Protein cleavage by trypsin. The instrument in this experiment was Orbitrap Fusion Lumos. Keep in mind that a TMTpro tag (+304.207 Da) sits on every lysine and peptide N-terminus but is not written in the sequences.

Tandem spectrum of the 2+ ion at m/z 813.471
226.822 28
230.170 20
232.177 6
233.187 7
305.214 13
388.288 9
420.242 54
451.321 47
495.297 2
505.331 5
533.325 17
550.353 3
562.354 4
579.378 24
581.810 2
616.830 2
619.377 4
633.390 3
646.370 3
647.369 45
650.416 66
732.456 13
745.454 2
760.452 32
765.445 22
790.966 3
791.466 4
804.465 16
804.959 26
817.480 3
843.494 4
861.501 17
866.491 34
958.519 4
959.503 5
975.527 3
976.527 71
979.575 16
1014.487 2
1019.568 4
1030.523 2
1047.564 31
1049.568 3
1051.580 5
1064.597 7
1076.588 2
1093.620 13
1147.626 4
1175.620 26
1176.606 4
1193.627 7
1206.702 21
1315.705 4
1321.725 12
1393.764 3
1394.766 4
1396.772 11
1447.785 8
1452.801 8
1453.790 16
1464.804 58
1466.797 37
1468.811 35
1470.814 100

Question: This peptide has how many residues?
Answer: Length: 9 residues.

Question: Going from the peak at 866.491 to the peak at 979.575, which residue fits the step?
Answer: Gap 113.084: leucine or isoleucine (L/I), residue mass 113.084.

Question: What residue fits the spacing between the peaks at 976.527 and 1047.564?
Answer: The observed gap, 71.037, agrees with the residue mass of alanine (A), 71.037.

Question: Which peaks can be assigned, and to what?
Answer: 451.321 -> y1 +K; 579.378 -> y2 +Q; 650.416 -> y3 +A; 765.445 -> y4 +D; 866.491 -> y5 +T; 979.575 -> y6 +L; 1093.620 -> y7 +N; 1206.702 -> y8 +L; 420.242 -> b1 +D; 533.325 -> b2 +L; 647.369 -> b3 +N; 760.452 -> b4 +L; 861.501 -> b5 +T; 976.527 -> b6 +D; 1047.564 -> b7 +A; 1175.620 -> b8 +Q; 562.354 -> y2-NH3; 633.390 -> y3-NH3; 1076.588 -> y7-NH3; 843.494 -> b5-H2O; 958.519 -> b6-H2O; 959.503 -> b6-NH3; 505.331 -> a2; 619.377 -> a3; 732.456 -> a4; 1019.568 -> a7; 1147.626 -> a8; 804.465 -> prec-H2O++; 804.959 -> prec-NH3++; 305.214 -> cleaved tag

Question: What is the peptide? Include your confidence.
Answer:
#1 DLNLTDAQK (prob. 0.99)

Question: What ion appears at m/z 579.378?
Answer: The peak at m/z 579.378 is assigned to y2, which represents the last 2 residues (QK), charge 1+.

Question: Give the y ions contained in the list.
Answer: y1, y2, y3, y4, y5, y6, y7 and y8.

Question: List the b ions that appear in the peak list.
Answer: b1, b2, b3, b4, b5, b6, b7 and b8.

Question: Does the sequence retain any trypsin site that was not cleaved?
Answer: Count: 0.